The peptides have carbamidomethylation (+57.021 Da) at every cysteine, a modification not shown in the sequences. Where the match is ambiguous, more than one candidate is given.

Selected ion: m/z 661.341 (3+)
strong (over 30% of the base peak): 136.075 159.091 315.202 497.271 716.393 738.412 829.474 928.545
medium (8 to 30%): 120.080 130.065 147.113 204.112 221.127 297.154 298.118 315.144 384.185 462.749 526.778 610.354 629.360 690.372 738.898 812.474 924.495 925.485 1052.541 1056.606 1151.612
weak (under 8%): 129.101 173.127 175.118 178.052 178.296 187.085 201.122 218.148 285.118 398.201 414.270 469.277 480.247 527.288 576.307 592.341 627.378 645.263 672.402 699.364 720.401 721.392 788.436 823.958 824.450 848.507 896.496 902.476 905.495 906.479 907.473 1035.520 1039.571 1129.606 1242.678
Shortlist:
#1 N[Deamidated]GYAVPHININNLEWVK (prob. 85%)
#2 something else (prob. 15%)
Formula: C91H136N24O26; Share of listed intensity explained: 21%; Bond coverage: 9 of 16; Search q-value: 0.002; Order taken from the database: N1-G2, A4-V5, N9-I10, N12-V16
Fragment matches:
129.101: y1-H2O
136.075: imm. Y
147.113: y1
159.091: imm. W
690.372: y11^2+
738.898: y12^2+
788.436: y6
823.958: y14^2+
896.496: y15-H2O^2+
902.476: y7
905.495: y15^2+
925.485: y16-NH3^2+
1129.606: y9
1242.678: y10

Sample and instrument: Enzyme: trypsin. Acquisition: HCD on LTQ Orbitrap Elite.